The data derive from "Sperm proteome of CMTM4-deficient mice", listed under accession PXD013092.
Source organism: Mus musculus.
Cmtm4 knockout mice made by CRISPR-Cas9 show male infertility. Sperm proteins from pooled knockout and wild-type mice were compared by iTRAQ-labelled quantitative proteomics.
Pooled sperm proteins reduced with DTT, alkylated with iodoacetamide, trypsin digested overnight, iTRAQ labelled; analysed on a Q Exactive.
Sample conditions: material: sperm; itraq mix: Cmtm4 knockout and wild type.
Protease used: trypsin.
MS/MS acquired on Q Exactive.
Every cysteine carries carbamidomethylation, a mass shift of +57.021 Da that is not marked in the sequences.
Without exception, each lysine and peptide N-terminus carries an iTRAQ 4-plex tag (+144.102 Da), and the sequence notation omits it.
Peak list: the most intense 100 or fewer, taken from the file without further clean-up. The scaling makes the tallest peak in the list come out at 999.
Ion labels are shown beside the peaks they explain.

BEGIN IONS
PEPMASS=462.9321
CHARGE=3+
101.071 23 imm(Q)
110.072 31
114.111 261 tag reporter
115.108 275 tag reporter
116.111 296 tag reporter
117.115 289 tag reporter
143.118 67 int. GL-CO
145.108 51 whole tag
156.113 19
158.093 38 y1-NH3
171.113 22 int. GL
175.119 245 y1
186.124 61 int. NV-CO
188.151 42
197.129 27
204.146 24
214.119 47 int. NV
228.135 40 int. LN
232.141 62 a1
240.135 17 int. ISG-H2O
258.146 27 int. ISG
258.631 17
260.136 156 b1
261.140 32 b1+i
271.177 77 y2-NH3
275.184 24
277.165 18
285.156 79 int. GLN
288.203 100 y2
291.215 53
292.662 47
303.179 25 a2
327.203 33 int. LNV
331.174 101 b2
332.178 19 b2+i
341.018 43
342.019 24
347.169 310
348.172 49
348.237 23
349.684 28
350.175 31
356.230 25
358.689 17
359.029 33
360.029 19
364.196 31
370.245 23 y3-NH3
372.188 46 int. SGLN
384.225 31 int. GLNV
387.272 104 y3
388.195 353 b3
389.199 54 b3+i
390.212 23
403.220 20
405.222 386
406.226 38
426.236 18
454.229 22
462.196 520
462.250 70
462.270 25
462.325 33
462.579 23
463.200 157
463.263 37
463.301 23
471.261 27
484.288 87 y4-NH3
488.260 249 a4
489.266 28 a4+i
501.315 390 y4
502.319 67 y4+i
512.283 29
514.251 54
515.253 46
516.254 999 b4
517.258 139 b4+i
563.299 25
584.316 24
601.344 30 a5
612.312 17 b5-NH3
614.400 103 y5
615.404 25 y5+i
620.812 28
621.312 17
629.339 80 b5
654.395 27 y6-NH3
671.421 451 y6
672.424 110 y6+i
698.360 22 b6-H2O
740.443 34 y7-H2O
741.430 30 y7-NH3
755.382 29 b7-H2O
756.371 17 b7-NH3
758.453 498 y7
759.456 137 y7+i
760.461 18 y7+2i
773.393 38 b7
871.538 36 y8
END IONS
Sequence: DAGQISGLNVLR
Est. probability: 99%
Mods: only the fixed ones | Chemical formula: C56[13C]3H103N18[15N]O19 | Monoisotopic mass: 1385.7749 Da | Mass error: -0.3 ppm | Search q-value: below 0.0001 | Taxon: Mus musculus | Observed mass: 1385.774 Da